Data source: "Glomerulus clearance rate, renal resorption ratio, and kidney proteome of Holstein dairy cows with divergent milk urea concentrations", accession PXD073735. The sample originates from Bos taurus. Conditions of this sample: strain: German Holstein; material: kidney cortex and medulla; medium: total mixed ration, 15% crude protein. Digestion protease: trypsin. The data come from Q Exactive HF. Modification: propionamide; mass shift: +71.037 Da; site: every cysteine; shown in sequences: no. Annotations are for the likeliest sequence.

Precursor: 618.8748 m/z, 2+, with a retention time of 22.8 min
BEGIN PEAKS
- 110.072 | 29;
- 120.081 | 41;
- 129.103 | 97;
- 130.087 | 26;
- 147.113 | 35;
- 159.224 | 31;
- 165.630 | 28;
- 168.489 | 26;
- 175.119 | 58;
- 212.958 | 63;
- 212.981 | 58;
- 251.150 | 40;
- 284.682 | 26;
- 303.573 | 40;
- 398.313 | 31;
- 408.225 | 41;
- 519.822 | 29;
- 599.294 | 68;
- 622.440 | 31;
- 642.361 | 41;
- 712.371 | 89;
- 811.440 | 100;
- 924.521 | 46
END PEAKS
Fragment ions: [(811.440, "y7"), (712.371, "y6"), (599.294, "y5"), (175.119, "y1"), (924.521, "y8"), (110.072, "imm. H")]
Peptide: KALIVLAHSER, 99%
Monoisotopic mass: 1235.7350 Da | Precursor error: +0.0 ppm | Share of listed intensity explained: 36% | Backbone bonds with an ion: 5 of 10 | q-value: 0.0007 | Protein match: NAD(P)H dehydrogenase [quinone] 1 (NQO1, A0AAA9TJ11) | Organism: Bos taurus